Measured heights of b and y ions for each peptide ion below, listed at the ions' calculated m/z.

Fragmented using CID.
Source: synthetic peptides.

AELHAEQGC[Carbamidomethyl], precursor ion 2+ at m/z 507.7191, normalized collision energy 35
779.368,100% "b7"
836.390,78% "b8"
236.070,65% "y2"
651.310,59% "b6"
179.048,36% "y1"
364.129,31% "y3"
451.230,20% "b4"
522.267,14% "b5"
564.208,14% "y5"
493.171,10% "y4"
814.351,10% "y7"
201.087,9% "b2"
418.698,7% "b8++"
472.201,6% "y8++"
701.267,5% "y6"
314.171,4% "b3"
226.119,2% "b4++"
390.188,1% "b7++"
407.679,1% "y7++"

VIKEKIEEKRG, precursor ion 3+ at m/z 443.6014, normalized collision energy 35
558.822,100% "y9++"
615.364,26% "y10++"
366.206,20% "y6++"
494.775,17% "y8++"
430.253,9% "y7++"
213.160,6% "b2"
360.235,6% "y3"
485.284,5% "b8++"
598.392,4% "b5"
618.321,4% "y5"
356.242,3% "b6++"
489.278,3% "y4"
341.255,2% "b3"
470.297,2% "b4"
245.143,1% "y4++"
731.405,1% "y6"

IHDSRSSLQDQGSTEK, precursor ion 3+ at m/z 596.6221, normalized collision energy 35
769.358,100% "y14++"
711.845,18% "y13++"
251.150,11% "b2"
570.276,8% "b10++"
649.315,8% "y6"
837.888,8% "y15++"
512.762,7% "b9++"
590.278,7% "y11++"
764.342,7% "y7"
448.733,4% "b8++"
521.257,4% "y5"
821.377,4% "b15++"
366.177,3% "b3"
546.762,3% "y10++"
634.305,3% "b11++"
892.401,3% "y8"
662.816,2% "b12++"
706.332,2% "b13++"
783.374,2% "b7"
896.458,2% "b8"
392.191,1% "b7++"
503.246,1% "y9++"
668.329,1% "y12++"

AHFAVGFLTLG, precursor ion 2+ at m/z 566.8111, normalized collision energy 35
529.295,100% "b10++"
944.499,44% "b9"
472.753,28% "b9++"
843.451,28% "b8"
526.277,21% "b5"
730.367,18% "b7"
403.255,13% "y4"
189.123,10% "y2"
290.171,10% "y3"
607.345,10% "y6"
427.209,5% "b4"
706.413,5% "y7"
550.324,3% "y5"

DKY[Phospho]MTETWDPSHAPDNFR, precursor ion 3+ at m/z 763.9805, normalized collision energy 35
520.749,100% "y9++"
671.302,93% "y11++"
648.310,68% "y5"
719.347,45% "y6"
1023.906,45% "y16++"
1250.443,43% "b9"
721.826,28% "y12++"
821.816,23% "b13++"
436.230,19% "y3"
1040.491,19% "y9"
786.347,18% "y13++"
902.391,18% "y15++"
836.871,16% "y14++"
578.263,14% "y10++"
717.768,14% "b11++"
428.707,13% "y7++"
487.159,10% "b3"
856.406,10% "y7"
927.856,10% "b15++"
848.290,9% "b6"
618.199,6% "b4"
943.438,6% "y8"
1135.417,6% "b8"
472.223,5% "y8++"
949.337,5% "b7"
1341.597,5% "y11"
324.659,4% "y5++"
870.342,4% "b14++"
551.257,3% "y4"
625.725,3% "b9++"
1058.411,3% "b17++"
1155.518,3% "y10"
322.187,2% "y2"
568.212,2% "b8++"
984.877,2% "b16++"
276.132,1% "y4++"
360.177,1% "y6++"

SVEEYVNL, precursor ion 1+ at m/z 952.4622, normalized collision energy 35
707.325,100% "b6"
821.368,49% "b7"
608.256,33% "b5"
766.362,12% "y6"
445.193,7% "b4"
508.277,7% "y4"
637.319,7% "y5"
316.150,1% "b3"

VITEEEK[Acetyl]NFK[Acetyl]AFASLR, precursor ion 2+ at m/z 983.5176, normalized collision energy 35
664.378,100% "y6"
593.341,71% "y5"
834.483,56% "y7"
1302.658,56% "b10"
1095.595,54% "y9"
446.272,44% "y4"
1373.695,44% "b11"
375.235,39% "y3"
1520.763,38% "b12"
1591.800,38% "b13"
1132.552,36% "b9"
877.441,29% "y14++"
871.441,21% "b7"
1265.700,20% "y10"
1394.743,16% "y11"
1523.785,13% "y12"
697.875,10% "y11++"
1678.832,8% "b14"
1791.916,7% "b15"
701.335,6% "b6"
826.918,6% "y13++"
933.983,5% "y15++"
288.203,4% "y2"
491.279,4% "y8++"
762.396,4% "y12++"
572.293,3% "b5"
796.404,3% "b13++"
443.250,2% "b4"
896.462,2% "b15++"
1753.875,2% "y14"
566.780,1% "b9++"
633.354,1% "y10++"
1652.828,1% "y13"

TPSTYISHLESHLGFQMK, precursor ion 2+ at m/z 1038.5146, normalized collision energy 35
939.464,100% "y16++"
1413.694,94% "y12"
899.942,85% "b16++"
947.477,58% "y8"
965.462,56% "b17++"
1326.662,48% "y11"
1076.519,46% "y9"
1189.603,46% "y10"
610.302,38% "y5"
1466.727,37% "b13"
1129.552,35% "b10"
1000.510,33% "b9"
723.386,29% "y6"
860.445,27% "y7"
1526.778,27% "y13"
987.991,25% "y17++"
887.426,21% "b8"
895.948,19% "y15++"
1353.643,17% "b12"
1670.817,17% "b15"
845.424,15% "y14++"
1216.584,13% "b11"
663.335,12% "b6"
763.893,10% "y13++"
1523.749,10% "b14"
553.280,8% "y4"
707.351,8% "y12++"
835.912,8% "b15++"
406.212,6% "y3"
550.251,6% "b5"
762.378,6% "b14++"
1689.842,6% "y14"
733.867,4% "b13++"
750.367,4% "b7"
1877.921,4% "y16"
1790.889,2% "y15"
1798.876,2% "b16"

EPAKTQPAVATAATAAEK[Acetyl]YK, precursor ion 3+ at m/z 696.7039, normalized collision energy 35
680.361,100% "y5"
971.499,74% "b19++"
609.324,73% "y4"
669.357,64% "b14++"
852.446,56% "y7"
923.483,56% "y8"
618.833,54% "b13++"
740.394,50% "b16++"
583.314,49% "b12++"
751.398,49% "y6"
804.915,40% "b17++"
480.282,29% "y3"
889.968,20% "b18++"
994.520,17% "y9"
655.341,16% "b6"
752.394,14% "b7"
922.499,13% "b9"
310.176,12% "y2"
668.859,12% "y13++"
547.796,10% "b11++"
497.272,9% "b10++"
704.875,9% "b15++"
993.536,9% "b10"
1095.568,9% "y10"
583.806,8% "y11++"
980.031,7% "y19++"
426.235,6% "b4"
931.505,6% "y18++"
633.340,5% "y12++"
1166.605,5% "y11"
1165.621,4% "b12"
412.219,3% "b8++"
461.753,3% "b9++"
781.415,3% "y15++"
823.431,3% "b8"
1094.584,3% "b11"
227.103,2% "b2"
298.140,2% "b3"
305.166,2% "y4++"
328.174,2% "b6++"
340.684,2% "y5++"
527.282,2% "b5"
717.385,2% "y14++"
831.938,2% "y16++"
895.986,2% "y17++"
1236.658,2% "b13"
240.644,1% "y3++"
264.145,1% "b5++"

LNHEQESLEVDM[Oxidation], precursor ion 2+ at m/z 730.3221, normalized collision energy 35
1179.564,100% "b10"
1080.496,71% "b9"
951.453,51% "b8"
281.080,41% "y2"
380.149,27% "y3"
1294.591,26% "b11"
647.799,24% "b11++"
509.191,22% "y4"
622.275,22% "y5"
751.337,22% "b6"
838.350,21% "y7"
709.307,14% "y6"
494.236,5% "b4"
540.751,4% "b9++"
966.408,4% "y8"
590.286,3% "b10++"
673.780,2% "y11++"
1095.451,2% "y9"
365.193,1% "b3"
616.759,1% "y10++"

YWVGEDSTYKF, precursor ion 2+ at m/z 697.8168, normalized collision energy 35
946.415,100% "y8"
1045.484,96% "y9"
350.150,79% "b2"
615.277,75% "b10++"
1101.452,27% "b9"
449.218,21% "b3"
635.282,21% "b5"
750.309,21% "b6"
645.324,17% "y5"
523.245,12% "y9++"
760.351,12% "y6"
889.394,12% "y7"
294.181,10% "y2"
616.285,10% "y10++"
506.240,8% "b4"
558.292,8% "y4"
1229.547,8% "b10"
323.166,6% "y5++"
457.245,6% "y3"
837.341,6% "b7"
938.389,6% "b8"
445.201,4% "y7++"
380.679,2% "y6++"
473.711,2% "y8++"
1231.563,2% "y10"

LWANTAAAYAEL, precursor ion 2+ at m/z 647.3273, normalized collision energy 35
962.473,100% "b9"
495.245,67% "y4"
566.282,58% "y5"
799.410,58% "b8"
332.182,42% "y3"
728.373,33% "b7"
1033.510,33% "b10"
1162.553,33% "b11"
637.319,25% "y6"
923.447,25% "y9"
261.145,17% "y2"
485.251,17% "b4"
586.298,17% "b5"
657.336,17% "b6"
708.356,17% "y7"
371.208,8% "b3"
809.404,8% "y8"